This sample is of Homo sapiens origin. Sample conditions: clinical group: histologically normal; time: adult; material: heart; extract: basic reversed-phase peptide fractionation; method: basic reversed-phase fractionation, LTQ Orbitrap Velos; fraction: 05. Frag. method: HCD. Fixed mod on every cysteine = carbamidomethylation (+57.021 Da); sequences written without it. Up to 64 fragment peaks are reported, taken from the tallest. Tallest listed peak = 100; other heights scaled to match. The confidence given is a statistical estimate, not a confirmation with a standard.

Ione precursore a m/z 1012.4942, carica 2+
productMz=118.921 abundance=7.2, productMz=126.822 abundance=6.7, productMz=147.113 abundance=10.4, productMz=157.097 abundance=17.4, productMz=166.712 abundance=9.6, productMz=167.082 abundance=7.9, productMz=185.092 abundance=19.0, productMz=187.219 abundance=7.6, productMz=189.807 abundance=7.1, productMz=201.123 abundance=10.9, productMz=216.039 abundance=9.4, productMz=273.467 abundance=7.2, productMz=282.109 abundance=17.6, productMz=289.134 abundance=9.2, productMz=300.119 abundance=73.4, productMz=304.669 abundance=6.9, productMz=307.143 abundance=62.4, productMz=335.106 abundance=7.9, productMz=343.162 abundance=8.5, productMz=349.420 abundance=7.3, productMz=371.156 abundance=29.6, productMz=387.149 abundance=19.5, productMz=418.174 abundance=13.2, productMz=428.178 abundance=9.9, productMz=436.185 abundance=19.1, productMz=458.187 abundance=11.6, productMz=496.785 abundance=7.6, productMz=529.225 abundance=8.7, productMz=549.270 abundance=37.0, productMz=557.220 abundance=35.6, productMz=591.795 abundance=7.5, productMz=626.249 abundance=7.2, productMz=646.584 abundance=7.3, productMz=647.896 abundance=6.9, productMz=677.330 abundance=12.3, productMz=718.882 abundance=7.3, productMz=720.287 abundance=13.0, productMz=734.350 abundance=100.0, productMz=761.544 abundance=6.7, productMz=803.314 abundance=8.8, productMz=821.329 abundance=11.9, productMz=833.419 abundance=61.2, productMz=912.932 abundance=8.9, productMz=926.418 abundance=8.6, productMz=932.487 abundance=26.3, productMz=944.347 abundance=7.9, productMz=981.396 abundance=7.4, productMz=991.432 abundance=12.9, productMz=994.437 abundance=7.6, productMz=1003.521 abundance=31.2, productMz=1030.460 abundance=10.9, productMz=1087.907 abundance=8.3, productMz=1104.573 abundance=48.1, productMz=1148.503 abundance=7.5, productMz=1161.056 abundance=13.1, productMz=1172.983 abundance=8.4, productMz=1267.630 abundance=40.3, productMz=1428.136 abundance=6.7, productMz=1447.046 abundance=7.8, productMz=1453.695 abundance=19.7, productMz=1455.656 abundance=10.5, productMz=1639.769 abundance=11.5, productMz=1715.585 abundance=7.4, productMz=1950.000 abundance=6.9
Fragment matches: 147.113 [y1], 157.097 [VG internal], 167.082 [SP-H2O internal], 185.092 [SP internal], 201.123 [b2], 282.109 [PSD-H2O internal], 289.134 [y2-H2O], 300.119 [PSD internal], 307.143 [y2], 371.156 [PSDA internal], 387.149 [SPSD internal], 418.174 [y3-H2O], 428.178 [PSDAG internal], 436.185 [y3], 549.270 [y4], 557.220 [PSDAGE internal], 677.330 [y5], 734.350 [y6], 833.419 [y7], 932.487 [y8], 1003.521 [y9], 1104.573 [y10], 1267.630 [y11], 1453.695 [y13], 1639.769 [y15]
Likeliest peptide: ISPSDAGEYTAVVGQLECK
Reliability: almost certain
Alternative assignments: -
Chemical formula: C86H138N22O32S
Monoisotopic mass: 2022.9568 Da
Precursor mass error: +8.4 ppm
Cleavages seen: 14 of 18
Taxon: Homo sapiens